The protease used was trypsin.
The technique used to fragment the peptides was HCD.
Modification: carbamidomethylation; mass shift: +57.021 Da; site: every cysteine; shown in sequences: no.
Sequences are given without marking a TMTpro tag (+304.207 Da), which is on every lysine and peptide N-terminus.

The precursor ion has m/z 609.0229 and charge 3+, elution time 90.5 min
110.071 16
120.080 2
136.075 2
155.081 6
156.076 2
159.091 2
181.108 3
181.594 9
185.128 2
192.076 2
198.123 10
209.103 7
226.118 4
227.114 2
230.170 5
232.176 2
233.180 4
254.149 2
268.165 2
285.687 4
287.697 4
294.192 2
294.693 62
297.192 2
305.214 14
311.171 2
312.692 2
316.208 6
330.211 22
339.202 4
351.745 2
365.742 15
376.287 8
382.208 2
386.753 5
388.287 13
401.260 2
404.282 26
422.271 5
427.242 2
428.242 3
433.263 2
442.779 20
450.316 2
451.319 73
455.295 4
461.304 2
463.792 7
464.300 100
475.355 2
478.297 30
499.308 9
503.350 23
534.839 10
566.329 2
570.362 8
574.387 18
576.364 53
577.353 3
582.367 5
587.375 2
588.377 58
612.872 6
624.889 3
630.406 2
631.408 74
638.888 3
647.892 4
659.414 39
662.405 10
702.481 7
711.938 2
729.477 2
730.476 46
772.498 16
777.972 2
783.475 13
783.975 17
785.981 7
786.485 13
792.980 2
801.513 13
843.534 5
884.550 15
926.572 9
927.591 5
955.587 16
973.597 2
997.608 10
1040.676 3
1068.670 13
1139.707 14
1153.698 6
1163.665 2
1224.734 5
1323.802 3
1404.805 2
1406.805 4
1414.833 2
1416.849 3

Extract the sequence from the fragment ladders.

Taking the precursor at m/z 609.0229 with its charge of 3+, we get a neutral mass of 1824.047 Da.

y ladder as read from the C-terminus, with water plus a proton (19.018) as the base:
y1 451.319: +432.301 = K(+304.21)
y2 588.377: +137.058 = H
y3 659.414: +71.037 = A
y4 772.498: +113.084 = L/I
y5 843.534: +71.036 = A
Mass difference, last y ion to MH+: 981.52 = a stretch that the mass alone does not identify

The b ladder begins at 1.007 (a proton) and is read from the N-terminus:
b1 404.282: +403.275 = V with the terminal +304.21
b2 503.350: +99.068 = V
b3 574.387: +71.037 = A
b4 631.408: +57.021 = G
b5 730.476: +99.068 = V
b6 801.513: +71.037 = A

Joining the ladders at b 801.513 and y 843.534: 181.01 = T(+79.97)

The sequence assigned to this spectrum is VVAGVAT[Phospho]ALAHK, and its computed mass is 1824.052 Da. These steps cannot tell L from I.

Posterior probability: 0.99
Fragment annotation: 110.07 is H immonium, 181.11 is internal AH-CO, 185.13 is internal AL, 209.10 is internal AH, 294.69 is y2^2+, 305.21 is tag ion, 330.21 is y3^2+, 376.29 is a1, 386.75 is y4^2+, 404.28 is b1, 422.27 is y5^2+, 451.32 is y1, 463.79 is y6-H3PO4^2+, 475.36 is a2, 499.31 is y7-H3PO4^2+, 503.35 is b2, 574.39 is b3, 576.36 is p-H3PO4^3+, 577.35 is y9-H3PO4^2+, 588.38 is y2, 612.87 is y10-H3PO4^2+, 631.41 is b4, 638.89 is b11-H3PO4^2+, 659.41 is y3, 662.41 is y11-H3PO4^2+, 702.48 is a5, 730.48 is b5, 772.50 is y4, 801.51 is b6, 843.53 is y5, 884.55 is b7-H3PO4, 926.57 is y6-H3PO4, 955.59 is b8-H3PO4, 997.61 is y7-H3PO4, 1068.67 is b9-H3PO4, 1139.71 is b10-H3PO4, 1153.70 is y9-H3PO4, 1224.73 is y10-H3PO4, 1323.80 is y11-H3PO4